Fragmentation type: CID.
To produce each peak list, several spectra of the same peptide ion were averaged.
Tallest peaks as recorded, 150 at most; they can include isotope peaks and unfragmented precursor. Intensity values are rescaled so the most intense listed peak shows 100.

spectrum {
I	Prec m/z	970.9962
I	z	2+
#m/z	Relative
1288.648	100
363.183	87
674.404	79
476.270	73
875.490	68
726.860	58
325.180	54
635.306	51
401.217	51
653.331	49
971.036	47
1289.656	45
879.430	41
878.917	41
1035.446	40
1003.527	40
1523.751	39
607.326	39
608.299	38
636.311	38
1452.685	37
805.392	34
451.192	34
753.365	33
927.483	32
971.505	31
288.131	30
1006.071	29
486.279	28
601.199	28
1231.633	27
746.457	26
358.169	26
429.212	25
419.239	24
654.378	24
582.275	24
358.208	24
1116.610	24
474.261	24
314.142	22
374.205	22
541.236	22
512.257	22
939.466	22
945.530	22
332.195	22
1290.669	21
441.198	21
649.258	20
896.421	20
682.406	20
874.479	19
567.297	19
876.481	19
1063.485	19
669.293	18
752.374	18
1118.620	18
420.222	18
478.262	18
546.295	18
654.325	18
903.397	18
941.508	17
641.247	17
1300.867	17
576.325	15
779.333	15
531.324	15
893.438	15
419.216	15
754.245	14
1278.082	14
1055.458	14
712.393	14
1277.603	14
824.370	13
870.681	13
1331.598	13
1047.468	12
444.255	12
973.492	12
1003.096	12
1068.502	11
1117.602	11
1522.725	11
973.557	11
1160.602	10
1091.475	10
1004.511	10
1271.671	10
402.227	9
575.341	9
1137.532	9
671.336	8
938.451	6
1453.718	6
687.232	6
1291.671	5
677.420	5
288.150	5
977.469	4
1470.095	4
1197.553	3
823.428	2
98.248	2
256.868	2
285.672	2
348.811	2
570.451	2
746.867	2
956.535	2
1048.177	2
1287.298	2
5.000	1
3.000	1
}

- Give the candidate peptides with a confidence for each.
  AIFSAYGDLEEAVVITDK 0.99

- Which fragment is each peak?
  1288.648 is y12, 363.183 is y3, 674.404 is y6, 476.270 is y4, 635.306 is b6-H2O, 401.217 is b4-H2O, 653.331 is b6, 1289.656 is y12 iso1, 879.430 is y16(2+) iso1, 878.917 is y16(2+), 1003.527 is y9, 607.326 is y11-H2O(2+), 636.311 is b6-H2O iso1, 805.392 is y15(2+), 753.365 is y14-NH3(2+), 1231.633 is y11, 419.239 is b4, 1116.610 is y10, 332.195 is b3, 1290.669 is y12 iso2, 874.479 is y8, 654.325 is b6 iso1, 1117.602 is y10 iso1, 1522.725 is y14, 402.227 is b4-H2O iso1, 575.341 is y5, 938.451 is b9, 1291.671 is y12 iso3

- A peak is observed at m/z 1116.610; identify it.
  It is y10 at m/z 1116.610: the last 10 residues (LEEAVVITDK), charge 1+.

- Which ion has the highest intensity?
  m/z 1288.648 corresponds to y12, i.e. the last 12 residues (GDLEEAVVITDK), charge 1+.

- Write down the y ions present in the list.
  y3, y4, y5, y6, y8, y9, y10, y11, y12, y14, y15 and y16.